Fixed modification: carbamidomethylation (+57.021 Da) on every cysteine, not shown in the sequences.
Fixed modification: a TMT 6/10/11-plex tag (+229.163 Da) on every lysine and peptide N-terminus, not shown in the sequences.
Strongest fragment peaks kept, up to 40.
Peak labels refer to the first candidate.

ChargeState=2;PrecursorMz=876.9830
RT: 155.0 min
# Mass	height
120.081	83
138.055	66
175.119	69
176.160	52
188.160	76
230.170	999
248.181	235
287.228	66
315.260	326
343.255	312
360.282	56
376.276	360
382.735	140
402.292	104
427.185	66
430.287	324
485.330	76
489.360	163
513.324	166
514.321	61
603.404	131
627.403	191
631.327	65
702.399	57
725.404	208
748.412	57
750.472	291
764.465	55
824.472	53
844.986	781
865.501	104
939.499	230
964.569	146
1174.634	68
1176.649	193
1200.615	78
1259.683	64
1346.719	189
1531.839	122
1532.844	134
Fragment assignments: 376.276 -> y1, 489.360 -> y2, 603.404 -> y3, 750.472 -> y4, 865.501 -> y5, 964.569 -> y6, 1176.649 -> y8, 343.255 -> b1, 430.287 -> b2, 1259.683 -> y9-CH4SO, 1346.719 -> y10-CH4SO, 513.324 -> b3-CH4SO, 725.404 -> b5-CH4SO, 824.472 -> b6-CH4SO, 939.499 -> b7-CH4SO, 1200.615 -> b9-CH4SO, 315.260 -> a1, 402.292 -> a2, 844.986 -> p-CH4SO++, 427.185 -> int PDVD, 120.081 -> F immonium, 230.170 -> tag ion
Candidate: ISM(+15.99)PDVDFNLK
Certainty: confident, 99%
Modified residues: oxidation on M3 | Calculated monoisotopic mass: 1751.9534 Da | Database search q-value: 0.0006 | Protein: Neuroblast differentiation-associated protein AHNAK (AHNAK, Q09666) | Order not shown by the fragments: P4-D5

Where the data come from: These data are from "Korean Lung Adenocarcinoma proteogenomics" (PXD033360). Organism: Homo sapiens. Recorded for this sample: material: lung tissue; clinical group: never-smoker lung adenocarcinoma without EGFR or ALK alteration; extract: tryptic peptides, high-pH reversed-phase fraction, global proteome; fraction: 22. The protease here was trypsin. The measurements used Q Exactive as the mass spectrometer and HCD for fragmentation.